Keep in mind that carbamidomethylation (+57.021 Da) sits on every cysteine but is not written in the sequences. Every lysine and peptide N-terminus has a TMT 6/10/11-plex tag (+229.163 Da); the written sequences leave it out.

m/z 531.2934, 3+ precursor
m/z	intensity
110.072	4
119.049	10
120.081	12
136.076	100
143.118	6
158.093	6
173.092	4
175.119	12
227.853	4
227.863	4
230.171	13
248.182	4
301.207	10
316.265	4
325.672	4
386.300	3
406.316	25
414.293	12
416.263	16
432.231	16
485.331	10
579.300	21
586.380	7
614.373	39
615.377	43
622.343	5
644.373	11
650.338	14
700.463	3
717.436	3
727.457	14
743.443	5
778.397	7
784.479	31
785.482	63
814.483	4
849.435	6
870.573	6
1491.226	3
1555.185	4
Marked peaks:
m/z 175.119: y1+
m/z 416.263: y4+
m/z 644.373: y6+
m/z 743.443: y7+
m/z 814.483: y8+
m/z 432.231: b2+
m/z 579.300: b3+
m/z 650.338: b4+
m/z 778.397: b5+
m/z 849.435: b6+
m/z 158.093: y1-NH3+
m/z 622.343: a4+
m/z 120.081: imm. F
m/z 230.171: cleaved tag
Assignment: SDFAQAVIDAGLR
ID confidence: firm
Chemical formula: C67[13C]4H115N18[15N]O22 | Calculated mass: 1590.8569 Da | Precursor error: +0.9 ppm | Explained intensity: 26% | Bonds covered: 8 of 12 | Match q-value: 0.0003 | From protein: Pyruvate carboxylase (Pcb, Q0E9E2) | Neutral mass: 1590.858 Da | Residues whose order the peaks leave open: S1-D2, I8-D9, A10-L12

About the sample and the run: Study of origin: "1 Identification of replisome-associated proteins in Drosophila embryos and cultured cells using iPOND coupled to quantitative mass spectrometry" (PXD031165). Species: Drosophila melanogaster. The sample: extract: iPOND streptavidin pull-down of EdU-labelled nascent chromatin; multiplexed conditions: EdU pulse and thymidine chase replicates. The digestion used trypsin. Ions fragmented via HCD.